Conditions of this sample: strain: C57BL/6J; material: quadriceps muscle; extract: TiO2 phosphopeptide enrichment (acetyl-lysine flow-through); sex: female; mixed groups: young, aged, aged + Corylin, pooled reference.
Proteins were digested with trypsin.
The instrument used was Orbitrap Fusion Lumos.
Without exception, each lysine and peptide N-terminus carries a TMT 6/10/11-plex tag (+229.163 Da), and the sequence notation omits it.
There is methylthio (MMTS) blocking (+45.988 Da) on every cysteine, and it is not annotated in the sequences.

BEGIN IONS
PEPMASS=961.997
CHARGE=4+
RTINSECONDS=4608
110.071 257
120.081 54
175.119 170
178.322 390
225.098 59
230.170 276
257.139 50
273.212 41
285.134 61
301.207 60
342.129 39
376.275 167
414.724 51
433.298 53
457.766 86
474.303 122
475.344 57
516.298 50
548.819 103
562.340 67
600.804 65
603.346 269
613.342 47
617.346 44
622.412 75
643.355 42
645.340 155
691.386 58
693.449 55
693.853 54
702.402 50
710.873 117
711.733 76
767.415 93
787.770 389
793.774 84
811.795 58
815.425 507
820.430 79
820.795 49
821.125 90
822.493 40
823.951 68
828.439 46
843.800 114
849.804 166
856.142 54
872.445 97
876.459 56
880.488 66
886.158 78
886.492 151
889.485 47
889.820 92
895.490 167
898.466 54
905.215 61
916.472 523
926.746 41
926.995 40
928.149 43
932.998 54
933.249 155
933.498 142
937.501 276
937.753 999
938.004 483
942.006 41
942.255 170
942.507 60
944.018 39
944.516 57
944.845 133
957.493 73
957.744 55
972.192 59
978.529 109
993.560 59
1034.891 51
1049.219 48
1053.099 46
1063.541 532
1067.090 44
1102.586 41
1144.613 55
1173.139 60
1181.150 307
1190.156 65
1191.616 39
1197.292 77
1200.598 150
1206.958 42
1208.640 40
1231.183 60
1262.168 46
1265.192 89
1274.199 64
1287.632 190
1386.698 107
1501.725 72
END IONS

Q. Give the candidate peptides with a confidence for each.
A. AGASELRLS[Phospho]EGKFQAFLDVSHFTPDEVTVR (prob. 98%)

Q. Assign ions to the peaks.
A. precursor-H3PO4^4+i = 937.753; y(9) = 1063.541; y(8) = 916.472; y(7) = 815.425; precursor-H3PO4^4+2i = 938.004; b(18)-H3PO4^2 = 1181.150; precursor-H3PO4^4 = 937.501; whole tag = 230.170; y(5) = 603.346; immonium H = 110.071; y(11) = 1287.632; y(1) = 175.119; b(5) = 645.340; y(10) = 1200.598; y(4) = 474.303; y(12) = 1386.698; b(9)-H3PO4^2 = 548.819; y(15)-H2O^2 = 872.445; b(7)^2 = 457.766; b(18)^3 = 820.430; precursor-H2O^4 = 957.493; y(13) = 1501.725; y(10)^2 = 600.804; b(20)-H3PO4^2 = 1274.199; internal-HF = 285.134; b(1) = 301.207; internal-SH = 225.098; b(15)-H3PO4^2 = 993.560; precursor-NH3^4 = 957.744; y(8)-H2O = 898.466; immonium F = 120.081; y(12)^2 = 693.853; b(4) = 516.298; internal-HF-CO = 257.139; b(10)-H3PO4^2 = 613.342; b(16)-H3PO4^2 = 1067.090; a(5) = 617.346; b(21)^3 = 928.149; a(1) = 273.212; internal-PDE = 342.129

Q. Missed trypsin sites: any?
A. 2 missed, following R7 and K12.

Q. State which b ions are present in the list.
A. b1, b4, b5, b7, b18 and b21.

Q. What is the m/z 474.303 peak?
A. The ion y(4) gives the peak at m/z 474.303; it corresponds to the last 4 residues (VTVR), charge 1+.